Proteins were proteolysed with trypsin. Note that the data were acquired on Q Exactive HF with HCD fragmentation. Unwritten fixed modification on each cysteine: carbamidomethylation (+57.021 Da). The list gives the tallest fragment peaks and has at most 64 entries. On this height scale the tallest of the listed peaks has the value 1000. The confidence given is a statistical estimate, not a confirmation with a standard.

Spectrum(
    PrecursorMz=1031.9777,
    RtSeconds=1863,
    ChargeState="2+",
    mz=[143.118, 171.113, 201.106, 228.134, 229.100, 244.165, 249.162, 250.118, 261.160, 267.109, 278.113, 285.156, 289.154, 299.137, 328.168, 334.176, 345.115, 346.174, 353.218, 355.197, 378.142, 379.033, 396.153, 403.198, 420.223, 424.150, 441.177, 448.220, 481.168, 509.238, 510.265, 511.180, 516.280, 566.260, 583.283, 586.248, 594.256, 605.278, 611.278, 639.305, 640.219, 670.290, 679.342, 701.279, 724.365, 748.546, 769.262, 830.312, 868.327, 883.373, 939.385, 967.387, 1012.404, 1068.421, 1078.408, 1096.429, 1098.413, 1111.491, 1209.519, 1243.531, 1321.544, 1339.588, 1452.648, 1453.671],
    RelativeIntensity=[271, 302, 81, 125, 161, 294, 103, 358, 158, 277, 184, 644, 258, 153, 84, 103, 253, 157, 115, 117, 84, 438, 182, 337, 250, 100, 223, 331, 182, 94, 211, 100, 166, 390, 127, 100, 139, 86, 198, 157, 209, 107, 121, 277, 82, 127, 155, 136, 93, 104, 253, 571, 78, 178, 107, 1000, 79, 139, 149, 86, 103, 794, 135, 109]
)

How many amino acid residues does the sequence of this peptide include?
A total of 17 residues.

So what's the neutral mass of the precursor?
Multiplying (m/z − 1.00728) by 2 gives a neutral mass of 2061.941 Da.

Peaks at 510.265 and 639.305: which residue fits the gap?
The distance between the peaks is 129.040, which fits the residue mass of glutamate (E), 129.043.

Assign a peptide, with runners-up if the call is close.
GLNYYLPMVEEDEHEPK
Posterior probability: 99%
Other contenders: -

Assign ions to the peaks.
[(143.118, "a2"), (171.113, "b2"), (244.165, "y2"), (285.156, "b3"), (328.168, "int PMV"), (355.197, "y3-H2O"), (378.142, "int EHE-H2O"), (396.153, "int EHE"), (420.223, "a4"), (441.177, "int NYY"), (448.220, "b4"), (510.265, "y4"), (511.180, "int EDEH"), (583.283, "a5"), (586.248, "int PMVEE"), (594.256, "b5-NH3"), (611.278, "b5"), (639.305, "y5"), (670.290, "y11++"), (701.279, "int PMVEED"), (724.365, "b6"), (883.373, "y7"), (1012.404, "y8"), (1111.491, "y9"), (1339.588, "y11"), (1452.648, "y12")]

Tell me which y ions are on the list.
y2, y4, y5, y7, y8, y9, y11 and y12.

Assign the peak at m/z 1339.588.
m/z 1339.588 is identified as y11, representing the last 11 residues (PMVEEDEHEPK), charge 1+.

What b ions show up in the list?
b2, b3, b4, b5 and b6.